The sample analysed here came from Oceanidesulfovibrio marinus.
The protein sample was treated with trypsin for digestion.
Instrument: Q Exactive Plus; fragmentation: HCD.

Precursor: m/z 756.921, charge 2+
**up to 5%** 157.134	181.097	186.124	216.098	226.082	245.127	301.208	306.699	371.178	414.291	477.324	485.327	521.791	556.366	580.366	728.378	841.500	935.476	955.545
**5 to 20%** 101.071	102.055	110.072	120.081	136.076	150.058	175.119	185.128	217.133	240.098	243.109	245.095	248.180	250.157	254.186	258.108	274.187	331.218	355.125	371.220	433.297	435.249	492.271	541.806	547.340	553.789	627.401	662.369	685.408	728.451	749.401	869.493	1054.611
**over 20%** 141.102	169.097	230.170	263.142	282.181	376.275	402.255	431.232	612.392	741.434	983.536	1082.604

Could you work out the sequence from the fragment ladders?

For the precursor at m/z 756.921 in charge state 2+, the neutral mass is 1511.827 Da.

y-ion series, C-terminus onward, starting at 19.018 (water plus a proton):
y1 150.058: +131.040 = M
y2 263.142: +113.084 = L/I
y4 431.232: +168.090 = a gap, perhaps A + P
MH+ minus the last y ion: 1081.60 = a stretch of undetermined residues

b series read N-terminus first; origin at a proton (1.007):
b1 331.218: +330.211 = T with the terminal +229.16
b2 402.255: +71.037 = A
b4 612.392: +210.137 = a gap, perhaps L/I + P
b5 741.434: +129.042 = E
b6 869.493: +128.059 = Q
b7 983.536: +114.043 = N
b8 1082.604: +99.068 = V

So far the sequence reads [TMT6plex]-TA<210.137>EQNV<168.090>LM, with masses in place of the unread parts. Mass does not tell L from I, so L stands for either.

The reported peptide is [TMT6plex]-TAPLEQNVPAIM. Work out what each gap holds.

PL accounts for the 210.137 gap (calc. 210.137).
PA accounts for the 168.090 gap (calc. 168.090).
Calculated mass 1511.822 Da; observed 1511.827 Da.

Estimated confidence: secure, 99%
Assignments: 983.536 (b7) | 282.181 (int. APL) | 431.232 (y4) | 263.142 (y2) | 1082.604 (b8) | 612.392 (b4) | 741.434 (b5) | 230.170 (intact tag) | 402.255 (b2) | 869.493 (b6) | 1054.611 (a8) | 102.055 (immonium E) | 101.071 (immonium Q) | 150.058 (y1) | 331.218 (b1) | 955.545 (a7) | 841.500 (a6)